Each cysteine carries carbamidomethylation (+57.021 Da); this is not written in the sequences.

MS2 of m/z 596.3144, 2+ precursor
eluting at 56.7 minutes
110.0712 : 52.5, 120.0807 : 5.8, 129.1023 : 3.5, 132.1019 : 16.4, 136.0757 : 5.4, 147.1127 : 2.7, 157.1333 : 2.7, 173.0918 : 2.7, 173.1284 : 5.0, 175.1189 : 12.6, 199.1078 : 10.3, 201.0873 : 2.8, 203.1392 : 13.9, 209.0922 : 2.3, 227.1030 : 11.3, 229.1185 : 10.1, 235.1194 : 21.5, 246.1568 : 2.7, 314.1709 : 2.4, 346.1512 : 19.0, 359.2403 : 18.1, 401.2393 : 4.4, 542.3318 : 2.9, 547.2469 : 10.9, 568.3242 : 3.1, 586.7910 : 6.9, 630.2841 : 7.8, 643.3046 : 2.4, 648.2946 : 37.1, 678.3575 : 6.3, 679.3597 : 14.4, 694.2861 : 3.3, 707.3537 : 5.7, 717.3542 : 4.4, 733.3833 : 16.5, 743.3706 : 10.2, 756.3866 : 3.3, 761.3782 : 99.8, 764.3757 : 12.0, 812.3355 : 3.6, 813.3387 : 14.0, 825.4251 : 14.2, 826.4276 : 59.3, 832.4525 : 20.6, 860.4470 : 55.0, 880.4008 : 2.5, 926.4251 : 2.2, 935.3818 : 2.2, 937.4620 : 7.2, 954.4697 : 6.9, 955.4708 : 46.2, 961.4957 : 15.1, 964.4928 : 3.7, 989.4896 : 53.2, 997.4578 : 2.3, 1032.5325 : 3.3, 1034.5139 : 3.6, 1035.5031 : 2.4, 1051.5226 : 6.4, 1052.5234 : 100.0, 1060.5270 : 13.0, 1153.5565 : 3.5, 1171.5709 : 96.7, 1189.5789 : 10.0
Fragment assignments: 132.10 (y1+ +L), 203.14 (y2+ +A), 547.25 (b5+), 648.29 (b6+ +T), 761.38 (b7+ +I), 860.45 (b8+ +V), 989.49 (b9+ +E), 1060.53 (b10+ +A), 314.17 (y3-H2O+), 630.28 (b6-H2O+), 743.37 (b7-H2O+), 733.38 (a7+), 832.45 (a8+), 961.50 (a9+), 1032.53 (a10+)
What it could be:
1. RTSSDTIVEAL	99%
Mods: none
Theoretical neutral mass: 1190.6143 Da
Precursor error: -0.0 ppm
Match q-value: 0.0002
Order taken from the database: R1-D5

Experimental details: Protein cleavage by trypsin. Data acquired on Orbitrap Exploris 480.